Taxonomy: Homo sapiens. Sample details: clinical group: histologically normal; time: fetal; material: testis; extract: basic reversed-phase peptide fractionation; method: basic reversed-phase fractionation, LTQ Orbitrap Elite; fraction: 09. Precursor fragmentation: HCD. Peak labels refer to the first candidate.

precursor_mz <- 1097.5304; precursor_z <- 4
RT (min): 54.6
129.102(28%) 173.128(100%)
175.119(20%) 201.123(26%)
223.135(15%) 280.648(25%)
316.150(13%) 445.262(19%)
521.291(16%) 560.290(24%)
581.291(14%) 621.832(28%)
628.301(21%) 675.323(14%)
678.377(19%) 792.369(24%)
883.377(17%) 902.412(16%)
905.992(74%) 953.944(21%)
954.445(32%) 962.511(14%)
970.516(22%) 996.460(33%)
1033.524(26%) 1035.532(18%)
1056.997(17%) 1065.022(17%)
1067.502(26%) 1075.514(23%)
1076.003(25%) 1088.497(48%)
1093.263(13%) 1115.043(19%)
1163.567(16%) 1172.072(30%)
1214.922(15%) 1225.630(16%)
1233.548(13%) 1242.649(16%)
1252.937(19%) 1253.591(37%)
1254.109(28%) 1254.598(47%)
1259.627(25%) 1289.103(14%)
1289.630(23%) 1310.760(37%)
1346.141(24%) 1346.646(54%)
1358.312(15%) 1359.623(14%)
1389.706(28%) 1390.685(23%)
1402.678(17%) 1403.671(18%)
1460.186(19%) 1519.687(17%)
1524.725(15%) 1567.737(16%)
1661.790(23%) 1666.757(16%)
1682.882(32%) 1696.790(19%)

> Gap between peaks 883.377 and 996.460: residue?
Observed difference: 113.083. Matching residue: leucine or isoleucine (L/I). Residue mass: 113.084.

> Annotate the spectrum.
173.128: a2; 175.119: y1; 201.123: b2; 223.135: y3^2; 280.648: y4^2; 316.150: b3; 445.262: y3; 560.290: y4; 621.832: y10^2; 675.323: y5; 678.377: y11^2; 792.369: b14^2; 883.377: b8; 905.992: y15^2; 970.516: y16^2; 996.460: b9; 1067.502: b10; 1093.263: p-17^4; 1115.043: y18^2; 1163.567: y19-17^2; 1172.072: y19^2; 1225.630: y10-17; 1242.649: y10; 1252.937: y31^3; 1253.591: b11; 1254.598: b11+i; 1346.141: y22^2; 1346.646: y22^2+i; 1402.678: y23^2; 1460.186: y24^2

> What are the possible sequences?
SIDSVEDHLAWSKDINAYNC(cam)EEPTEKLPFPIIDDRNR (0.99)